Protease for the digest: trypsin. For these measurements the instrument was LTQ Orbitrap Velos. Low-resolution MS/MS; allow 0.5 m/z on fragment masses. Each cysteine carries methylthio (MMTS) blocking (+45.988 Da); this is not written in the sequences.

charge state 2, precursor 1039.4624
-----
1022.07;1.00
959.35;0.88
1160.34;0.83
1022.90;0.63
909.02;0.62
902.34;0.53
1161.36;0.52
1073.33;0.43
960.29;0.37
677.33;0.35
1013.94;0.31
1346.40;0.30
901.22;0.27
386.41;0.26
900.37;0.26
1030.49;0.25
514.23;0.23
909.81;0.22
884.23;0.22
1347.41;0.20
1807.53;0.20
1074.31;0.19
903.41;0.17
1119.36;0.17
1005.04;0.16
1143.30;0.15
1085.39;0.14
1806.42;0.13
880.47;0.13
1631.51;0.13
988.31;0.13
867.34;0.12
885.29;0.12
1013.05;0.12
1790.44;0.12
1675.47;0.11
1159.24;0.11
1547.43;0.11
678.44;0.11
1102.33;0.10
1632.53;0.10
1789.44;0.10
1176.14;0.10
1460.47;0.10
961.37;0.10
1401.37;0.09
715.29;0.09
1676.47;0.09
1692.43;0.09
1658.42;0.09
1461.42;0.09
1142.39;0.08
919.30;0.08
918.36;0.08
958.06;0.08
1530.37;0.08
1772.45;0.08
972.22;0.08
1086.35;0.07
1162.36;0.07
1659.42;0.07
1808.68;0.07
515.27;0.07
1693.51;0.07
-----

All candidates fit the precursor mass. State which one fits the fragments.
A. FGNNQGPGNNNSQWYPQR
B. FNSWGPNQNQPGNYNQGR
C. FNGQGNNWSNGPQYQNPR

C, i.e. FNGQGNNWSNGPQYQNPR.

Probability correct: 0.99
Peak identities:
514.23 y4
515.27 y4 M+1
677.33 y5
678.44 y5 M+1
715.29 b7-NH3
880.47 y15(2+)
884.23 y7-H2O
885.29 y7-H2O M+1
900.37 b8-H2O
901.22 b8-NH3
902.34 y7
903.41 y7 M+1
909.02 y16(2+)
918.36 b8
959.35 y8
960.29 y8 M+1
988.31 b9-NH3
1030.49 p-H2O(2+)
1073.33 y9
1074.31 y9 M+1
1102.33 b10-NH3
1119.36 b10
1142.39 y10-H2O
1159.24 b11-NH3
1160.34 y10
1161.36 y10 M+1
1176.14 b11
1346.40 y11
1347.41 y11 M+1
1401.37 b13
1460.47 y12
1461.42 y12 M+1
1547.43 b14-NH3
1631.51 y14
1632.53 y14 M+1
1675.47 b15-NH3
1676.47 b15-NH3 M+1
1692.43 b15
1693.51 b15 M+1
1806.42 b16